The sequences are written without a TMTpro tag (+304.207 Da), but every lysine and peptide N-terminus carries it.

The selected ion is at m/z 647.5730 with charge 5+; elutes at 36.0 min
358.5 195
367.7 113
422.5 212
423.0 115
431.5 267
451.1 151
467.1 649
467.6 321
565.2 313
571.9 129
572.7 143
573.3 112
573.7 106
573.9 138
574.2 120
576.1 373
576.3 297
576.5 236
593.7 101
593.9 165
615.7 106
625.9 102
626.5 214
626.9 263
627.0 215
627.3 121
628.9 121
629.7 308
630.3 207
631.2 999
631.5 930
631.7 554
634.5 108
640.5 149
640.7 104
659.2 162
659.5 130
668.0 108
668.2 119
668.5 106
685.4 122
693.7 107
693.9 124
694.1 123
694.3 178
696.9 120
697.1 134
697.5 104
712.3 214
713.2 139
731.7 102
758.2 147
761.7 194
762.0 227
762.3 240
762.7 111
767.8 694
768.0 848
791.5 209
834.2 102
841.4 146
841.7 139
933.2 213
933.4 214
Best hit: LNDSQAPKADAQQNKFNK - 0.99
Theoretical neutral mass: 3232.8311 Da; Precursor error: -0.8 ppm; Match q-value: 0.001; Protein match: Immunoglobulin G-binding protein A (spa, P38507); Protein positions: 85-102; Protein's organism: Staphylococcus aureus; Observed mass: 3232.829 Da; Order not shown by the fragments: L1-A6, P7-Q13, N14-K15
Peak labels: 451.1 [y1], 565.2 [y2], 712.3 [y3], 629.7 [y5 2+], 933.4 [b6], 767.8 [b9 2+ or y12 3+]

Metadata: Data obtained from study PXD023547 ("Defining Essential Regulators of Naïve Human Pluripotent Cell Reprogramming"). The sample material stems from Homo sapiens. Experimental condition: material: pluripotent stem cell chromatin; extract: anti-PCGF3+5 chromatin immunoprecipitation (RIME). Digested with trypsin. Instrument and fragmentation method: Orbitrap Fusion Lumos, CID. Fragment masses are of low resolution, good to about 0.5 m/z.